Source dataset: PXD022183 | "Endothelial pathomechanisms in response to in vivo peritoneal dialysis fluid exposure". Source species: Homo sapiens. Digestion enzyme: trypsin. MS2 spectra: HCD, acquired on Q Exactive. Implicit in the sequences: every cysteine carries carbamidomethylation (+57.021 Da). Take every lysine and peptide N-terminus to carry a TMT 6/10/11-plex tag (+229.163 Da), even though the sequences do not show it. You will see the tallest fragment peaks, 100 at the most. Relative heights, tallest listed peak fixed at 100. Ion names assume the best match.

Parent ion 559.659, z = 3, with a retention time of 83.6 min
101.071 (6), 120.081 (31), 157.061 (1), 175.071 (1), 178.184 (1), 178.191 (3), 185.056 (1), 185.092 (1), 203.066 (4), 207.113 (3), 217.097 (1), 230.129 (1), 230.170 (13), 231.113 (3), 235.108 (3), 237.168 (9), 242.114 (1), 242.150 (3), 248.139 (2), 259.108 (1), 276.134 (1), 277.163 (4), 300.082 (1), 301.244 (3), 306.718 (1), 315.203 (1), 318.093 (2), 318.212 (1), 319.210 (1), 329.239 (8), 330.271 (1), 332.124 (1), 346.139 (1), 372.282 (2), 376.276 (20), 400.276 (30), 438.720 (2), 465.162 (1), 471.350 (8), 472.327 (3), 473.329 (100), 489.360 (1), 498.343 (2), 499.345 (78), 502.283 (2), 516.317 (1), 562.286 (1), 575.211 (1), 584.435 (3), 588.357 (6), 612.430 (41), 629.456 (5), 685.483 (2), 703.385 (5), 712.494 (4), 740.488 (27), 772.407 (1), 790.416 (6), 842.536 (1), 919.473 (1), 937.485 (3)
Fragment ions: {"y1": 376.276, "y2": 473.329, "y2++": 237.168, "y3": 588.357, "y4": 703.385, "y5": 790.416, "y6": 937.485, "b1": 329.239, "b2": 400.276, "b3": 499.345, "b4": 612.430, "b5": 740.488, "y5-H2O": 772.407, "y6-H2O": 919.473, "a1": 301.244, "a2": 372.282, "a3": 471.350, "a4": 584.435, "a5": 712.494, "int(SD-CO)": 175.071, "int(SD-H2O)": 185.056, "int(SD)": 203.066, "int(FS-CO)": 207.113, "int(FS-H2O)": 217.097, "int(FS)": 235.108, "int(IQ)": 242.150, "int(QF-CO)": 248.139, "int(QF)": 276.134, "int(SDD-H2O)": 300.082, "int(SDD)": 318.093, "int(FSDD)": 465.162, "immonium Q": 101.071, "immonium F": 120.081, "tag ion": 230.170}
Rank 1: VAVIQFSDDPK (confidence 0.99)
Elemental formula: C71[13C]8H127N15[15N]2O22 | Theoretical neutral mass: 1675.9551 Da | Bond coverage: 10 of 10 | Source protein: Collagen alpha-3(VI) chain (COL6A3, P12111) | Residues: 1271-1281 | Organism: Homo sapiens | Measured neutral mass: 1675.955 Da | Order not fixed by the main ion series: none